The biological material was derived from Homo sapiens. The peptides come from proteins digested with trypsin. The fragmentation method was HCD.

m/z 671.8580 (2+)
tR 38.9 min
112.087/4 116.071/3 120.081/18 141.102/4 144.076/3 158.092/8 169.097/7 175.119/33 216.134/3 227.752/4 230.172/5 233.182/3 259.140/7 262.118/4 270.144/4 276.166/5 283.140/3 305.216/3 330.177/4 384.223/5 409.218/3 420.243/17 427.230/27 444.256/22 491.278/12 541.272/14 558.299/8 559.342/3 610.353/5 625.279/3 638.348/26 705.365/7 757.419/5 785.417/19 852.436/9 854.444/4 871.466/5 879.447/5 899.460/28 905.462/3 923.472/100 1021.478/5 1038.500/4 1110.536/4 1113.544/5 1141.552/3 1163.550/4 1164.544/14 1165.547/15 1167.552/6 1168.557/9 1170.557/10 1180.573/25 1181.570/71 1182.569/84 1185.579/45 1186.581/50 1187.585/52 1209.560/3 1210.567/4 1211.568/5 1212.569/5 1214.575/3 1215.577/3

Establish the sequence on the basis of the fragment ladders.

In neutral form, the 2+ precursor at m/z 671.8580 has a mass of 1341.701 Da.

y ladder as read from the C-terminus, with water plus a proton (19.018) as the base:
y1 175.119: +156.101 = R
y2 276.166: +101.047 = T
y4 444.256: +168.090 = tentatively A + P, order unknown
y5 558.299: +114.043 = N
y6 705.365: +147.066 = F
y7 852.436: +147.071 = F
y8 923.472: +71.036 = A
Gap between the last y ion and the whole peptide (MH+): 419.24 = D with the terminal +304.21

b ladder (N-terminus first), start = proton (1.007):
b1 420.243: +419.236 = D with the terminal +304.21
b2 491.278: +71.035 = A
b3 638.348: +147.070 = F
b4 785.417: +147.069 = F
b5 899.460: +114.043 = N

What the steps support is [TMTpro]-DAFFN<168.090>TR; they leave the rest open.

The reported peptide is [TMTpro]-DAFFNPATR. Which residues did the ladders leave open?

168.090 = PA (calculated 168.090)
Calculated mass 1341.700 Da; observed 1341.701 Da.

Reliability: near certain
Identified fragments: imm(R-NH3) 112.087 | imm(F) 120.081 | internal PA-CO 141.102 | y1-NH3 158.092 | internal PA 169.097 | y1 175.119 | y2-NH3 259.140 | internal FN 262.118 | internal PAT 270.144 | y2 276.166 | internal NPA 283.140 | intact tag 305.216 | y3-NH3 330.177 | b1 420.243 | y4-NH3 427.230 | y4 444.256 | b2 491.278 | y5-NH3 541.272 | y5 558.299 | a3 610.353 | b3 638.348 | y6 705.365 | a4 757.419 | b4 785.417 | y7 852.436 | a5 871.466 | b5 899.460 | y8-H2O 905.462 | y8 923.472